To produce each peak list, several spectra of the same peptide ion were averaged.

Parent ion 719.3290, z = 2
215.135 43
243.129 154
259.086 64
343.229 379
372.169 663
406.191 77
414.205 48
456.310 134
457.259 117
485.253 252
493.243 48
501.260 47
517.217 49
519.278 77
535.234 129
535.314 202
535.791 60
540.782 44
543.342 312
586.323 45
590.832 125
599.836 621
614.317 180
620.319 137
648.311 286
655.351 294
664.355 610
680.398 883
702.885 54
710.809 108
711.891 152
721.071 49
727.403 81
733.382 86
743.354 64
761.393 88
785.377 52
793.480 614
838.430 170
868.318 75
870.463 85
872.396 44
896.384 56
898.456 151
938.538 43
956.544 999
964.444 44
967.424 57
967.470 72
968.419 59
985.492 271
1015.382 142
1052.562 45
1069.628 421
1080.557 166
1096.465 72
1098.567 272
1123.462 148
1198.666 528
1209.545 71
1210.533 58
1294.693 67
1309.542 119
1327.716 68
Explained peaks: 710.81 = precursor-17^2 | 733.38 = y(5) | 868.32 = b(6) | 1015.38 = b(7) | 1123.46 = y(8) | 1309.54 = y(9)
Leading candidate: KWC[Carbamidomethyl]DDYFYIK
Assignment confidence: 0.90
Modifications: carbamidomethylation on C3
Molecular formula: C69H92N14O18S
Calculated mass: 1436.6435 Da
Bonds covered: 5 of 9

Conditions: Origin (species): Zea mays. For these spectra the fragmentation method was CID.